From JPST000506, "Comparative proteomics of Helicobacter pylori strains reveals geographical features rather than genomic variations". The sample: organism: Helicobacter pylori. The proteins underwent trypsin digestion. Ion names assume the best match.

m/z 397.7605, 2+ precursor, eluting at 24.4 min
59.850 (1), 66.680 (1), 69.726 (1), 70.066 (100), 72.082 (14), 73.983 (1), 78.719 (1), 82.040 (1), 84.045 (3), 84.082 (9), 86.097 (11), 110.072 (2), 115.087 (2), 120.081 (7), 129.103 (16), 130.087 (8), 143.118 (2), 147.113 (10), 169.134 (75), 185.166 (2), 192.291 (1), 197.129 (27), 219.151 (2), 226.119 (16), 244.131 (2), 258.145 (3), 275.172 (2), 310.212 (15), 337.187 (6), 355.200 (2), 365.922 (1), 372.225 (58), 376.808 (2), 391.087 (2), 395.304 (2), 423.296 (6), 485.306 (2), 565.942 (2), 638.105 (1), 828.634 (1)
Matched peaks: 147.11 [y1 +K], 275.17 [y2 +Q], 372.23 [y3 +P], 485.31 [y4 +L], 197.13 [b2 +PV], 310.21 [b3 +L], 423.30 [b4 +L], 129.10 [y1-H2O], 130.09 [y1-NH3], 258.15 [y2-NH3], 355.20 [y3-NH3], 169.13 [a2], 395.30 [a4], 226.12 [int PQ], 70.07 [imm. P], 72.08 [imm. V], 84.05 [imm. Q-NH3], 84.08 [imm. K-NH3], 86.10 [imm. L/I]
Matches: {"PVLLPQK": "98%"}
Modifications: none
Error: +0.3 ppm
Intensity explained: 90%